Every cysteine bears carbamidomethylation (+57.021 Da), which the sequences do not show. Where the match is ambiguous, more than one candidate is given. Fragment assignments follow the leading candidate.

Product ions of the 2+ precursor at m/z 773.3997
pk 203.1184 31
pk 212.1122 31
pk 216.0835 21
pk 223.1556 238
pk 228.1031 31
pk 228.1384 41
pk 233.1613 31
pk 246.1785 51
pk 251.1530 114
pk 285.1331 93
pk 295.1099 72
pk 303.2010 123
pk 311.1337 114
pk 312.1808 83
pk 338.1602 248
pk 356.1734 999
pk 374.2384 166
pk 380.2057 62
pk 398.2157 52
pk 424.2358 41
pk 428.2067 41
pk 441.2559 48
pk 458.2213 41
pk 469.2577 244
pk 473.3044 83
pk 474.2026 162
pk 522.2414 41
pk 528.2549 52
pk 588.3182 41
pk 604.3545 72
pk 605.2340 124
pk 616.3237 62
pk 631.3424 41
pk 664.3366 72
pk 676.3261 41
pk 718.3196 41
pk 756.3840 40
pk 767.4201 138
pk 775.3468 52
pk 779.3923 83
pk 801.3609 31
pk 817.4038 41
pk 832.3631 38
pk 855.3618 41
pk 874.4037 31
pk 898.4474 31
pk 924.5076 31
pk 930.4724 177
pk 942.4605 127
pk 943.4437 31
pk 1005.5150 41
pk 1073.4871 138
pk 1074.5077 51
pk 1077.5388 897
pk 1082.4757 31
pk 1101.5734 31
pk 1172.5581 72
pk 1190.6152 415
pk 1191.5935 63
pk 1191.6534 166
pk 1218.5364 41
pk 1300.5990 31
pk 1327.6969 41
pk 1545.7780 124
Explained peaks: {"246.1785": "y2+", "285.1331": "internal FH", "295.1099": "internal YM", "303.2010": "y3+", "338.1602": "b3-H2O+", "356.1734": "b3+", "374.2384": "y4+", "398.2157": "internal FHI", "441.2559": "a4+", "469.2577": "b4+", "473.3044": "y5+", "474.2026": "internal FYY", "604.3545": "y6+", "616.3237": "b5+", "664.3366": "y11++", "767.4201": "y7+", "779.3923": "b6+", "930.4724": "y8+", "942.4605": "b7+", "1073.4871": "b8+", "1077.5388": "y9+", "1172.5581": "b9+", "1190.6152": "y10+", "1300.5990": "b11+", "1327.6969": "y11+", "1545.7780": "prec+"}
Candidate peptides:
- AFHIFYYMVAGVK (confidence 0.99)
Mods: none; Bonds covered: 10 of 12; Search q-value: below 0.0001; Observed mass: 1544.785 Da; Stretches of unproven order: A1-F2, V12-K13

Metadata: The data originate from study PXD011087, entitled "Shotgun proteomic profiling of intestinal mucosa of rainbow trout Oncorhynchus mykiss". Sample organism: Oncorhynchus mykiss. Rainbow trout were bath-exposed to Yersinia ruckeri biotype 1 (CSF007-82) or biotype 2 (A7959-11), or mock-exposed to sterile broth, and the posterior intestinal mucosa was sampled to profile proteome changes. Pools of three fish form three biological replicates per group; these runs are the information-dependent acquisition runs at 3 days post exposure. Recorded for this sample: material: posterior intestinal mucosa; treatment: mock exposure (sterile tryptic soya broth); time: 3 days post exposure; extract: FASP tryptic digest. Protease used: trypsin. What were the spectra measured on? TripleTOF 5600.